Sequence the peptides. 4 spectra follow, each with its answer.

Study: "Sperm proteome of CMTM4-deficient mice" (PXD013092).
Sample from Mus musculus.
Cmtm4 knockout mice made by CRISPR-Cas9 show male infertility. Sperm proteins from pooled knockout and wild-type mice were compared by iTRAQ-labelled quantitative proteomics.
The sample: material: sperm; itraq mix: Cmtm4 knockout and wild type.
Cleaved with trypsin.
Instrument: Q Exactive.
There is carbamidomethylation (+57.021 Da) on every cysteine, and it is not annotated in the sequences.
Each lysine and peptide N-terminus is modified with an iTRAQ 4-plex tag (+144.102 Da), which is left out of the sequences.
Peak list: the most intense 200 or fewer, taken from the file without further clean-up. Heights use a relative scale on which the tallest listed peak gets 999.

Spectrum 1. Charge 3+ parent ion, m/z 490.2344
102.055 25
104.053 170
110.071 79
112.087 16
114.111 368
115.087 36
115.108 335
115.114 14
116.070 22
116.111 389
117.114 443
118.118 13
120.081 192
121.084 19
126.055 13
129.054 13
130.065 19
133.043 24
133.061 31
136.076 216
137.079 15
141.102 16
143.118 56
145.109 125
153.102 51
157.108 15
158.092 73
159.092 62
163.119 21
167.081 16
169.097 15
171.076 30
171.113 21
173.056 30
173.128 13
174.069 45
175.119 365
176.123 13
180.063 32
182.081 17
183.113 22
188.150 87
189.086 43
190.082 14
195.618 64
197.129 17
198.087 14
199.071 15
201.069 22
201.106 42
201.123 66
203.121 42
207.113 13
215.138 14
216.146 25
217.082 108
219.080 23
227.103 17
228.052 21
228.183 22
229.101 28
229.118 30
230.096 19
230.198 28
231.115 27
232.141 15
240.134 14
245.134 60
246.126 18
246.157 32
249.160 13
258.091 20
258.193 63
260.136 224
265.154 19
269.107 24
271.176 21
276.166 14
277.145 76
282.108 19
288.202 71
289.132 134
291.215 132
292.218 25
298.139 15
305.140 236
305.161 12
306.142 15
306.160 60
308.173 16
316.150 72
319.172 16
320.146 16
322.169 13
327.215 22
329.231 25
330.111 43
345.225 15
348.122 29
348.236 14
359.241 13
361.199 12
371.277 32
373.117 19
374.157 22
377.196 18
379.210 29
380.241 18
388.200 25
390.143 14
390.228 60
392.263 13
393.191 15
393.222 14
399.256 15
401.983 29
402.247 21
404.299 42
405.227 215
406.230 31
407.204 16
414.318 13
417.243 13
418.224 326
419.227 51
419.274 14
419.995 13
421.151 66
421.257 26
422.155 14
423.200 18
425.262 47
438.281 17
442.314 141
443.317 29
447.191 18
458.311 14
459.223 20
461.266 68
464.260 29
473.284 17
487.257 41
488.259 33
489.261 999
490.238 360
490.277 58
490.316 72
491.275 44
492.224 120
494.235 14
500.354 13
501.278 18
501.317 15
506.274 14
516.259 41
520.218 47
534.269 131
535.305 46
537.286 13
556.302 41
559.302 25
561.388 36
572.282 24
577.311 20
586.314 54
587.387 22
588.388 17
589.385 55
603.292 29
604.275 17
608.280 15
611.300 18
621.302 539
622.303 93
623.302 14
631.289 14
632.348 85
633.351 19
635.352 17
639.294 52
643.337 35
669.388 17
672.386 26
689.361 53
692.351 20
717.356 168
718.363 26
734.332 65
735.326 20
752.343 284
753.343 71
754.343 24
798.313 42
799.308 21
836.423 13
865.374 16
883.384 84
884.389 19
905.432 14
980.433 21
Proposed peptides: {"CLAPMMSEVMR": "99%"}
Formula: C57[13C]3H105N16[15N]O17S4; From protein: Trifunctional enzyme subunit alpha, mitochondrial (Hadha, Q8BMS1); Position in protein: 550-560; Taxon: Mus musculus
Fragment assignments:
- y1 +R, 175.12
- y2 +M, 306.16
- y3 +V, 405.23
- y4 +E, 534.27
- y5 +S, 621.30
- y6 +M, 752.34
- y7 +M, 883.38
- y8 +P, 980.43
- b1 +C, 305.14
- b2 +L, 418.22
- b4 +AP, 586.31
- b5 +M, 717.36
- y1-H2O, 157.11
- y1-NH3, 158.09
- y2-NH3, 289.13
- y3-NH3, 388.20
- y4-H2O, 516.26
- y5-H2O, 603.29
- y5-NH3, 604.28
- y6-H2O, 734.33
- y7-H2O, 865.37
- a1, 277.15
- a2, 390.23
- a3, 461.27
- a5, 689.36
- prec^3+, 490.24
- internal AP-CO, 141.10
- internal AP, 169.10
- internal SE-CO, 189.09
- internal SE-H2O, 199.07
- internal MS-H2O, 201.07
- internal PM-CO, 201.11
- internal EV-CO, 201.12
- internal VM-CO, 203.12
- internal SE, 217.08
- internal MS, 219.08
- internal PM, 229.10
- internal EV, 229.12
- internal VM, 231.12
- internal SEV-H2O, 298.14
- internal SEV, 316.15
- internal MSE-H2O, 330.11
- internal MSE, 348.12
- internal MSEV, 447.19
- Imm-E, 102.06
- Imm-M, 104.05
- Imm-R-NH3, 112.09
- Imm-C(cam), 133.04
- whole tag, 145.11
- reporter ion, 114.11
- reporter ion, 115.11
- reporter ion, 115.11
- reporter ion, 116.11
- reporter ion, 117.11
- reporter ion iso1, 118.12
- y1 iso1, 176.12
- b1 iso1, 306.14
- y3 iso1, 406.23
- b2 iso1, 419.23
- y5 iso1, 622.30
- y5 iso2, 623.30
- b5 iso1, 718.36
- y6 iso1, 753.34
- y6 iso2, 754.34
- y7 iso1, 884.39

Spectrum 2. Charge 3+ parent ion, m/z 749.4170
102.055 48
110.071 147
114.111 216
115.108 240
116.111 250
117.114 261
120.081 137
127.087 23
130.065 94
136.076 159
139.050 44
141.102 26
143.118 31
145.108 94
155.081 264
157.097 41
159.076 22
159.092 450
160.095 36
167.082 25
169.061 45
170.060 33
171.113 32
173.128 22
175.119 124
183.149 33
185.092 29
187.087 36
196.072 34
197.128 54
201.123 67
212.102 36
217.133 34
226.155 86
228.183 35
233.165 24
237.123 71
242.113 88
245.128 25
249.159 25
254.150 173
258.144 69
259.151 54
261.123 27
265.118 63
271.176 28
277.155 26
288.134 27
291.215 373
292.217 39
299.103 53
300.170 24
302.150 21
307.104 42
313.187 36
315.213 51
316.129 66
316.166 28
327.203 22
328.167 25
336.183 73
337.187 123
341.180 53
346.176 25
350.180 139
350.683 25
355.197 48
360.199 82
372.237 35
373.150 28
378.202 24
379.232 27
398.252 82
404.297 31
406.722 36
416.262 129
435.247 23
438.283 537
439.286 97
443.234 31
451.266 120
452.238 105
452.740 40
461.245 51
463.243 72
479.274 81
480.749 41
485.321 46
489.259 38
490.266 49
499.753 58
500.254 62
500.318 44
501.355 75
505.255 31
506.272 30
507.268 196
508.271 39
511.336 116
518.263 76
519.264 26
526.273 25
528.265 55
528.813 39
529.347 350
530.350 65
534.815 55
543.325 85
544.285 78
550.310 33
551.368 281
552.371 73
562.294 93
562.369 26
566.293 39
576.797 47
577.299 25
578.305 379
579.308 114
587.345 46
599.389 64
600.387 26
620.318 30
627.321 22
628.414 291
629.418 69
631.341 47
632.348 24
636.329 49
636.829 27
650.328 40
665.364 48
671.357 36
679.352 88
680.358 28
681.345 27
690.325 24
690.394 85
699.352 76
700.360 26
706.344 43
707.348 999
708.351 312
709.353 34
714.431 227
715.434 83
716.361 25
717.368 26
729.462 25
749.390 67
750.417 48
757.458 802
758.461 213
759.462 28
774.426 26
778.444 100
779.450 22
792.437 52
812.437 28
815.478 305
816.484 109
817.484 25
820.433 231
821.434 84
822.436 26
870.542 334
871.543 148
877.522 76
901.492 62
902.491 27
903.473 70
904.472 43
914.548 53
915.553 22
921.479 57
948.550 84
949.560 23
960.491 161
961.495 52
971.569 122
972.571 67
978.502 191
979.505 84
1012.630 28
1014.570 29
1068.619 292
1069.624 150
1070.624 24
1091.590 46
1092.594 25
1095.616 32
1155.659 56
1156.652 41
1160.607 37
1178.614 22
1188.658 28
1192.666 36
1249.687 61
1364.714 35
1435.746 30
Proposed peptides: {"NTFAEITGLSPGVTYLFK": "99%"}
Formula: C100[13C]6H164N22[15N]2O29; From protein: Fibronectin (Fn1, P11276); Position in protein: 958-975; Taxon: Mus musculus
Fragment assignments:
- y1 +K, 291.22
- y2 +F, 438.28
- y3 +L, 551.37
- y4 +Y, 714.43
- y5 +T, 815.48
- y6 +V, 914.55
- y7 +G, 971.57
- y8 +P, 1068.62
- y8^2+, 534.82
- y9 +S, 1155.66
- b1 +N, 259.15
- b2 +T, 360.20
- b3 +F, 507.27
- b4 +A, 578.31
- b5 +E, 707.35
- b6 +I, 820.43
- b7 +T, 921.48
- b8 +G, 978.50
- b9 +L, 1091.59
- b10 +S, 1178.61
- b3-H2O, 489.26
- b5-NH3, 690.33
- b7-H2O, 903.47
- b8-H2O, 960.49
- b10-H2O, 1160.61
- a3, 479.27
- a4, 550.31
- a5, 679.35
- a6, 792.44
- internal PG-CO, 127.09
- internal GL-CO, 143.12
- internal PG, 155.08
- internal GV, 157.10
- internal TG, 159.08
- internal SP-H2O, 167.08
- internal GL, 171.11
- internal LS-CO, 173.13
- internal SP, 185.09
- internal LS, 201.12
- internal TY-CO, 237.12
- internal SPG, 242.11
- internal YL-CO, 249.16
- internal PGV, 254.15
- internal GLS, 258.14
- internal TY, 265.12
- internal YL, 277.16
- internal SPGV, 341.18
- internal GLSP, 355.20
- internal TYL, 378.20
- internal PGVTY, 518.26
- internal PGVTYL, 631.34
- Imm-E, 102.06
- Imm-F, 120.08
- Imm-Y, 136.08
- whole tag, 145.11
- reporter ion, 114.11
- reporter ion, 115.11
- reporter ion, 116.11
- reporter ion, 117.11
- y1 iso1, 292.22
- y2 iso1, 439.29
- b3 iso1, 508.27
- internal PGVTY iso1, 519.26
- y3 iso1, 552.37
- b4 iso1, 579.31
- internal PGVTYL iso1, 632.35
- a5 iso1, 680.36
- b5 iso1, 708.35
- b5 iso2, 709.35
- y4 iso1, 715.43
- y5 iso1, 816.48
- y5 iso2, 817.48
- b6 iso1, 821.43
- b6 iso2, 822.44
- b7-H2O iso1, 904.47
- y6 iso1, 915.55
- b8-H2O iso1, 961.50
- y7 iso1, 972.57
- b8 iso1, 979.51
- y8 iso1, 1069.62
- y8 iso2, 1070.62
- b9 iso1, 1092.59

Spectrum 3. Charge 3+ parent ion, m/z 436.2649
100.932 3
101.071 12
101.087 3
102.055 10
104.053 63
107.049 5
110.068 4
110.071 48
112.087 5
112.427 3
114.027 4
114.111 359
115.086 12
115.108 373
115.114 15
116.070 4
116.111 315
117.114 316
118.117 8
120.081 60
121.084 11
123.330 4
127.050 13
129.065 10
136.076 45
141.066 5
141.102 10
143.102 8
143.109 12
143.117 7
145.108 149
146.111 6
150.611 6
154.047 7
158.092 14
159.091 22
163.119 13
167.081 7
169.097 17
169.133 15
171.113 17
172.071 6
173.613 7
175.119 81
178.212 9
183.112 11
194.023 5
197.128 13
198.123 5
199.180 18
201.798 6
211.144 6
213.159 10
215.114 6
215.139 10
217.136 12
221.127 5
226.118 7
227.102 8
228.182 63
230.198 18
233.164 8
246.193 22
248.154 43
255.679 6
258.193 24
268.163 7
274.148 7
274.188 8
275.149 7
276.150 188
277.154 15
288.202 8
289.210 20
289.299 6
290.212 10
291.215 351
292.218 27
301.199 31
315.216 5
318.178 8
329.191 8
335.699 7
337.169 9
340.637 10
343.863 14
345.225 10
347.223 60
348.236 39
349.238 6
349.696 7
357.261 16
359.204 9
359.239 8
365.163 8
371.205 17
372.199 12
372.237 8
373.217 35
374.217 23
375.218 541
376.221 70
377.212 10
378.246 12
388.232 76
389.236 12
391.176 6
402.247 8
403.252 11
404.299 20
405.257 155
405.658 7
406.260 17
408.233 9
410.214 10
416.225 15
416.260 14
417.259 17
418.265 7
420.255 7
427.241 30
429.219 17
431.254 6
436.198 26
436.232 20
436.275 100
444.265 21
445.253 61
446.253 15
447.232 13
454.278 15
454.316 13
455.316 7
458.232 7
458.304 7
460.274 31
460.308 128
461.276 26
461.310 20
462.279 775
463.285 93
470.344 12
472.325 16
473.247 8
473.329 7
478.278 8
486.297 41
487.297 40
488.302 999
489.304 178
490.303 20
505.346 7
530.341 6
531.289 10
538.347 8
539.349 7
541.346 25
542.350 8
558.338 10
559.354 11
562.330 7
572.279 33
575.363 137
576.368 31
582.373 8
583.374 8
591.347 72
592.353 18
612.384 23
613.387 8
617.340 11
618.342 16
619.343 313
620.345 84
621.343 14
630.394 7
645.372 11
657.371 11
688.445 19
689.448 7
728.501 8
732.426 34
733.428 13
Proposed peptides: {"MVIMLIGNK": "99%"}
Formula: C53[13C]6H107N13[15N]2O13S2
Fragment assignments:
- y1 +K, 291.22
- y2 +N, 405.26
- y3 +G, 462.28
- y4 +I, 575.36
- y5 +L, 688.45
- b1 +M, 276.15
- b2 +V, 375.22
- b3 +I, 488.30
- b4 +M, 619.34
- b5 +L, 732.43
- y1-NH3, 274.19
- y2-NH3, 388.23
- y3-H2O, 444.27
- y3-NH3, 445.25
- y4-NH3, 558.34
- a1, 248.15
- a2, 347.22
- a3, 460.31
- a4, 591.35
- internal IG-CO, 143.12
- internal IG, 171.11
- internal GN, 172.07
- internal VI, 213.16
- Imm-M, 104.05
- whole tag, 145.11
- reporter ion, 114.11
- reporter ion, 115.11
- reporter ion, 115.11
- reporter ion, 116.11
- reporter ion, 117.11
- reporter ion iso1, 118.12
- whole tag iso1, 146.11
- b1 iso1, 277.15
- y1 iso1, 292.22
- b2 iso1, 376.22
- y2-NH3 iso1, 389.24
- y2 iso1, 406.26
- y3-NH3 iso1, 446.25
- a3 iso1, 461.31
- y3 iso1, 463.29
- b3 iso1, 489.30
- b3 iso2, 490.30
- y4 iso1, 576.37
- a4 iso1, 592.35
- b4 iso1, 620.35
- b4 iso2, 621.34
- y5 iso1, 689.45
- b5 iso1, 733.43

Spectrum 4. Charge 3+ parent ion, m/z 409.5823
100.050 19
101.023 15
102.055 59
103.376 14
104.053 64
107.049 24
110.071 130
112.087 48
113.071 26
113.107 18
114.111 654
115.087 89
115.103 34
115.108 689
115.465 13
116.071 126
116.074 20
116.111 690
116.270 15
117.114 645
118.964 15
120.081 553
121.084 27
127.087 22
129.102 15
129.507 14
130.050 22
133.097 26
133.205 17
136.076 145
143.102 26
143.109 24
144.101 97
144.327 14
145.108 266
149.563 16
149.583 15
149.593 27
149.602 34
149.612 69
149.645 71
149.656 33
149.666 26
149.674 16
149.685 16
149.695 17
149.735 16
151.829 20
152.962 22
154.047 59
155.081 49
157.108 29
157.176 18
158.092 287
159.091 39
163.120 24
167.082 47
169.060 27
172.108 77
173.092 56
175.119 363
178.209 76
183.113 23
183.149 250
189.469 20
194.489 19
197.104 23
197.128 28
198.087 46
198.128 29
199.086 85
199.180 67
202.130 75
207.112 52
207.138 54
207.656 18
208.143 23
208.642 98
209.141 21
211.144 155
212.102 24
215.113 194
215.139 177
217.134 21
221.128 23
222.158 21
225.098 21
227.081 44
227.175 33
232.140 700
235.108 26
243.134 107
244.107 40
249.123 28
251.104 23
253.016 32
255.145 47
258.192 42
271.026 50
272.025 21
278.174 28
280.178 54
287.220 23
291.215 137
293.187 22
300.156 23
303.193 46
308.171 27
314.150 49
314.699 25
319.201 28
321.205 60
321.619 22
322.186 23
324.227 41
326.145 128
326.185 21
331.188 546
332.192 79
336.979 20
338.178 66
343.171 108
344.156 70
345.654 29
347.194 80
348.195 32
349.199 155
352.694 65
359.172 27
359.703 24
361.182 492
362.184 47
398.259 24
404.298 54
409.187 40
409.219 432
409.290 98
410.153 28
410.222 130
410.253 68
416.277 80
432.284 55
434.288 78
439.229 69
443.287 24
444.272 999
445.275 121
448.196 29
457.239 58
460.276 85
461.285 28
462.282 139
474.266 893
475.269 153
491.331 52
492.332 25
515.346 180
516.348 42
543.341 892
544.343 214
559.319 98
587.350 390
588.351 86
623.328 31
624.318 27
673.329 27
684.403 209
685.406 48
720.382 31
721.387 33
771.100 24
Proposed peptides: {"WLVPLLEGR": "99%"}
Formula: C56[13C]3H95N14[15N]O13
Fragment assignments:
- y1 +R, 175.12
- y2 +G, 232.14
- y3 +E, 361.18
- y4 +L, 474.27
- y5 +L, 587.35
- y6 +P, 684.40
- b1 +W, 331.19
- b2 +L, 444.27
- b3 +V, 543.34
- y1-H2O, 157.11
- y1-NH3, 158.09
- y2-NH3, 215.11
- y3-H2O, 343.17
- y3-NH3, 344.16
- y4-NH3, 457.24
- a1, 303.19
- a2, 416.28
- a3, 515.35
- internal PL-CO, 183.15
- internal VP, 197.13
- internal LL-CO, 199.18
- internal PL, 211.14
- internal LE-CO, 215.14
- internal LL, 227.18
- internal LE, 243.13
- internal LEG, 300.16
- internal PLL, 324.23
- Imm-E, 102.06
- Imm-R-NH3, 112.09
- Imm-W, 159.09
- whole tag, 145.11
- reporter ion, 114.11
- reporter ion, 115.10
- reporter ion, 115.11
- reporter ion, 116.11
- reporter ion, 117.11
- b1 iso1, 332.19
- y3 iso1, 362.18
- b2 iso1, 445.28
- y4 iso1, 475.27
- a3 iso1, 516.35
- b3 iso1, 544.34
- y5 iso1, 588.35
- y6 iso1, 685.41